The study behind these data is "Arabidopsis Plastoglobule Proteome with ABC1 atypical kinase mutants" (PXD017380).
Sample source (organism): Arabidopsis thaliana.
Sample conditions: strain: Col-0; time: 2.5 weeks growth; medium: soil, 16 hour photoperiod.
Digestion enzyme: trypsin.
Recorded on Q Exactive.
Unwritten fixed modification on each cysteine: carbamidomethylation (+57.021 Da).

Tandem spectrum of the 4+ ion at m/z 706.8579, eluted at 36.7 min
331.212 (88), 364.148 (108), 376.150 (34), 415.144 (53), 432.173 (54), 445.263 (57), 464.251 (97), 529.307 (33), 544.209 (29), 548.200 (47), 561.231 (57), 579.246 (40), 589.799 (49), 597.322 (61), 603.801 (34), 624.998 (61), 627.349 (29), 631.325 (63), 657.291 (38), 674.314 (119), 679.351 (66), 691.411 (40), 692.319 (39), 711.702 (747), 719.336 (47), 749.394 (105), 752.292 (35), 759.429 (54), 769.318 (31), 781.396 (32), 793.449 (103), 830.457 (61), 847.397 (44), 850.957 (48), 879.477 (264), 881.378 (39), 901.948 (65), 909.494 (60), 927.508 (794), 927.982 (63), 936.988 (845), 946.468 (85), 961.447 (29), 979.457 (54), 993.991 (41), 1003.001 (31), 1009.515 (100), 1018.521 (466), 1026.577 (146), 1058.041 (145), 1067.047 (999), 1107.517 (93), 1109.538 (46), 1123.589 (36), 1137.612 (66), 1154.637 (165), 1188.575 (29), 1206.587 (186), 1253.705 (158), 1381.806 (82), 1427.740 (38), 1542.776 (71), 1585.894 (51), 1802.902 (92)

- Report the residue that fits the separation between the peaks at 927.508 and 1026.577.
  The spacing comes out at 99.069. That corresponds to valine (V), residue mass 99.068.

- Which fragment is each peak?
  631.325 = y5; 759.429 = y6; 830.457 = y7; 927.508 = y8; 464.251 = y8^2; 1026.577 = y9; 1154.637 = y10; 1253.705 = y11; 627.349 = y11^2; 1381.806 = y12; 691.411 = y12^2; 1585.894 = y14; 793.449 = y14^2; 529.307 = y14^3; 850.957 = y15^2; 879.477 = y16^2; 936.988 = y17^2; 624.998 = y17^3; 1018.521 = y18^2; 679.351 = y18^3; 1067.047 = y19^2; 711.702 = y19^3; 1123.589 = y20^2; 749.394 = y20^3; 432.173 = b4; 579.246 = b5; 692.319 = b6; 909.494 = y8-H2O; 1137.612 = y10-NH3; 927.982 = y17-H2O^2; 1009.515 = y18-H2O^2; 1058.041 = y19-H2O^2; 415.144 = b4-NH3; 561.231 = b5-H2O; 674.314 = b6-H2O; 376.150 = int. PYN(+0.98); 548.200 = int. PYN(+0.98)GD; 597.322 = int. PAKWN

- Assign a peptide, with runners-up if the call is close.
  * TNTDFLPYN(+0.98)GDGFKVQVPAKWNPSK 99%

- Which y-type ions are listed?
  y5, y6, y7, y8, y9, y10, y11, y12, y14, y15, y16, y17, y18, y19 and y20.

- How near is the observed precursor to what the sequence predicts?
  Expected m/z 706.8540; deviation +5.6 ppm.

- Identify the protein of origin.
  Oxygen-evolving enhancer protein 2-1, chloroplastic (PSBP1, Q42029), residues 91 to 115.